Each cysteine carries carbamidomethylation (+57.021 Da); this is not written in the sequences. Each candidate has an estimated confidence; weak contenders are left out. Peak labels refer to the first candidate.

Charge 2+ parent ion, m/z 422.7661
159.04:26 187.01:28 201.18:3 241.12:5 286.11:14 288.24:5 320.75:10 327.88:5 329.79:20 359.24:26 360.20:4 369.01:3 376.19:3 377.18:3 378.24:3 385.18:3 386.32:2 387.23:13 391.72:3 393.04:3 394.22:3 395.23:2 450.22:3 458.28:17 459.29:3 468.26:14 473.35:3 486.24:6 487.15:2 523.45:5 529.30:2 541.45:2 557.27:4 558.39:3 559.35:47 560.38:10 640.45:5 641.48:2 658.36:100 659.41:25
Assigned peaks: 159.04 is a(2); 187.01 is b(2); 286.11 is b(3); 288.24 is y(2); 320.75 is y(6)-H2O++; 329.79 is y(6)++; 359.24 is y(3); 360.20 is y(3) 13C; 387.23 is b(4); 458.28 is y(4); 459.29 is y(4) 13C; 468.26 is b(5)-H2O; 486.24 is b(5); 487.15 is b(5) 13C; 529.30 is a(6); 557.27 is b(6); 559.35 is y(5); 560.38 is y(5) 13C; 640.45 is y(6)-H2O; 641.48 is y(6)-H2O 13C; 658.36 is y(6); 659.41 is y(6) 13C
Interpretation: SVVTVALR
Chance of being right: 99%
Precursor error: -0.2 ppm
Cleavages seen: 5 of 7
Protein: WW domain-containing protein (TCDM_04339, V5BQZ1)
Taxon: Trypanosoma cruzi
Order not fixed by the main ion series: S1-V2, L7-R8

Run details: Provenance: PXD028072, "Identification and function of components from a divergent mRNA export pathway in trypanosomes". In terms of species, the sample is from Trypanosoma cruzi Dm28c. Affinity-purified proteins were run into 4–12% NuPAGE gel, silver-stained, excised and digested in-gel with trypsin; peptides were analysed by nano LC-MS/MS on C18 with an Orbitrap (data-dependent CID). Conditions of this sample: strain: Dm28c; treatment: pull-down bait TcSub2. Enzyme used for proteolysis: trypsin. Recorded on LTQ Orbitrap XL ETD. Expect fragment mass errors of up to 0.5 m/z.